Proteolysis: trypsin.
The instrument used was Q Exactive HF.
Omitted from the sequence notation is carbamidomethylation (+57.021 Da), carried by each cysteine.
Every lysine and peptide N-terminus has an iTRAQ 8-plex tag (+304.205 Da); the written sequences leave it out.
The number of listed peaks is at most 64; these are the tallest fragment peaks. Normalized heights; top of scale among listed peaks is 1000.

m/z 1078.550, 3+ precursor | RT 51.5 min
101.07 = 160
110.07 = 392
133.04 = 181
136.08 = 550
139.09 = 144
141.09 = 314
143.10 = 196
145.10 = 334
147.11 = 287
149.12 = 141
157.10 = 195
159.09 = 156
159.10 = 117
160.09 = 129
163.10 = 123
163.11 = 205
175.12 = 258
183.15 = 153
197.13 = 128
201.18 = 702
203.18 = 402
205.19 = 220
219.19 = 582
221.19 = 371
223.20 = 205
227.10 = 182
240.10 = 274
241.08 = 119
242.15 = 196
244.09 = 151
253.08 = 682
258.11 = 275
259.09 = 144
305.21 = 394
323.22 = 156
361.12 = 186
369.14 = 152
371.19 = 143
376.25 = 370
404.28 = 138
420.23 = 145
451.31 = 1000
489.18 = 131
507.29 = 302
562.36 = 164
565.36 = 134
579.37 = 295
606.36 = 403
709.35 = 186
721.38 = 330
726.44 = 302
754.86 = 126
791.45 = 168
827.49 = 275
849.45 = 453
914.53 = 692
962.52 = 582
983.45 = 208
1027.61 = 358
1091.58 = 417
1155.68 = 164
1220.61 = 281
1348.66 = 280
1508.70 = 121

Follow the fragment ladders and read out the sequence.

The precursor ion (m/z 1078.550, charge 3+) has a neutral mass of 3232.628 Da.

y-ion ladder, read starting at the C-terminus, from H2O plus a proton (19.018):
y1 451.31: +432.29 = K(+304.21)
y2 579.37: +128.06 = Q
y3 726.44: +147.07 = F
y4 827.49: +101.05 = T
y5 914.53: +87.04 = S
y6 1027.61: +113.08 = L/I
y7 1155.68: +128.07 = Q
Between the last y ion and the whole peptide (MH+): 2077.96 = an unresolved gap

In the b series, reading runs from the N-terminus and begins at a proton (1.007):
b1 376.25: +375.24 = A with the terminal +304.21
b2 507.29: +131.04 = M
b3 606.36: +99.07 = V
b4 721.38: +115.02 = D
b5 849.45: +128.07 = Q
b6 962.52: +113.07 = L/I
b7 1091.58: +129.06 = E
b8 1220.61: +129.03 = E
b9 1348.66: +128.05 = Q
b10 1508.70: +160.04 = C(+57.02)

From b 1508.70, y 1155.68 and the neutral mass: 570.26 = an unresolved gap

These steps get as far as AMVDQLEEQC[570.26 Da]QLSTFQK, leaving the gaps open. L = Leu or Ile.

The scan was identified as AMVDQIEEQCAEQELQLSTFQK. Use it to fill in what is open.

570.26: AEQEL, 570.265 by calculation
Peptide mass: 3232.621 Da (calculated).

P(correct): 0.99
Ions assigned: [(451.31, "y1"), (914.53, "y5"), (962.52, "b6"), (849.45, "b5"), (1091.58, "b7"), (606.36, "b3"), (376.25, "b1"), (1027.61, "y6"), (721.38, "b4"), (726.44, "y3"), (507.29, "b2"), (579.37, "y2"), (1220.61, "b8"), (1348.66, "b9"), (827.49, "y4"), (361.12, "internal CAE"), (133.04, "imm(C(cam))"), (562.36, "y2-NH3"), (1155.68, "y7"), (101.07, "imm(Q)"), (371.19, "internal QIE"), (489.18, "internal EQCA"), (1508.70, "b10")]